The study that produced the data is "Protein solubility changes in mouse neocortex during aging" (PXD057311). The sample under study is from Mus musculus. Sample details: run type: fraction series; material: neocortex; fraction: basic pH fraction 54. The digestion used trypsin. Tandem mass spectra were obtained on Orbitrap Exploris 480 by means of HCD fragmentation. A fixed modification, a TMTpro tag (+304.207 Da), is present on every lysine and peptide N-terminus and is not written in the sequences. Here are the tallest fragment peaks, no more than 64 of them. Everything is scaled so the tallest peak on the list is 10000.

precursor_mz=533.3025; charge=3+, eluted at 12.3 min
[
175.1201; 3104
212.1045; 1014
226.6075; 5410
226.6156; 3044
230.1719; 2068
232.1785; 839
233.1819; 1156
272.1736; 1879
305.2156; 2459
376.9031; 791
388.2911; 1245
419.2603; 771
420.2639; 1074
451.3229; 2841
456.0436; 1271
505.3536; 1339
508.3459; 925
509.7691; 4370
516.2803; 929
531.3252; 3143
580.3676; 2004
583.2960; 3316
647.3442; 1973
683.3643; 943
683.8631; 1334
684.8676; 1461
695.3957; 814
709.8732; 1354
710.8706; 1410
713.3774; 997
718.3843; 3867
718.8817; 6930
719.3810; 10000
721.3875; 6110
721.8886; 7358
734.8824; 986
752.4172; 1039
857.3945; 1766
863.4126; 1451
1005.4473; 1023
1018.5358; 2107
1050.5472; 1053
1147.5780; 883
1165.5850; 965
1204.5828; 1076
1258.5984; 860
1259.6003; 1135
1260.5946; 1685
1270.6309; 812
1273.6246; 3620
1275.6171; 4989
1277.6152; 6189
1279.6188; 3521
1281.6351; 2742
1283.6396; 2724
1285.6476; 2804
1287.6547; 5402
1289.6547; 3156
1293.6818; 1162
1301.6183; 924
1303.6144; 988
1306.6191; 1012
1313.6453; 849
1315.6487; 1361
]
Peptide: SRPNSGDEK [90%]
PTMs: only the fixed ones | Formula: C54[13C]14H114N16[15N]4O23 | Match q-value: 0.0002 | Protein match: Cytokine-like nuclear factor N-PAC (Glyr1, Q922P9) | Position in protein: 118-126 | Measured neutral mass: 1596.886 Da
Annotation: 305.2156 is cleaved tag, 451.3229 is y_1+, 509.7691 is b_7++, 531.3252 is b_2-NH3+, 580.3676 is y_2+, 695.3957 is y_3+, 752.4172 is y_4+, 1018.5358 is b_7+, 1050.5472 is y_7+, 1147.5780 is b_8+